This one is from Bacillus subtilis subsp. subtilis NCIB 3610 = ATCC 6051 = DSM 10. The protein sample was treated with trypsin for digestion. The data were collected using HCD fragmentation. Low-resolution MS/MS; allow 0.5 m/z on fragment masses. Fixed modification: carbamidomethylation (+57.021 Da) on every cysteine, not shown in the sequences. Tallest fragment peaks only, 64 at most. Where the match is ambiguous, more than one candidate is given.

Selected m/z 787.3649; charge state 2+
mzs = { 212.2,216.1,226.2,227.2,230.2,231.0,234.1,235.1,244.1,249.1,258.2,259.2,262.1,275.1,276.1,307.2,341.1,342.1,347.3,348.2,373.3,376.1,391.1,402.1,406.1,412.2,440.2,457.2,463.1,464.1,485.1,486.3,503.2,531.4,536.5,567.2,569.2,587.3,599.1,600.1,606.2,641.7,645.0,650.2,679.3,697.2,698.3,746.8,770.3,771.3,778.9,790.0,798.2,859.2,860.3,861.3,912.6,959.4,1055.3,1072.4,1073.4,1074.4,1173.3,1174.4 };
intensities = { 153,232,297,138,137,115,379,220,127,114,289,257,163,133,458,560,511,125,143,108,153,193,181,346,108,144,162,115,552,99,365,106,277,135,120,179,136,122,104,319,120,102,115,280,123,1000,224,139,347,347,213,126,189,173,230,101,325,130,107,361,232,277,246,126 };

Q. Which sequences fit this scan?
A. QM[Oxidation]PQDVYEGYLSK
Confidence: confident

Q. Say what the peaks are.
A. y2-H2O (216.1), y2 (234.1), b2-H2O (258.2), b2 (276.1), y3 (347.3), b3 (373.3), y5 (567.2), b5-NH3 (599.1), y6-NH3 (679.3), b6-H2O (697.2), b7-H2O (860.3)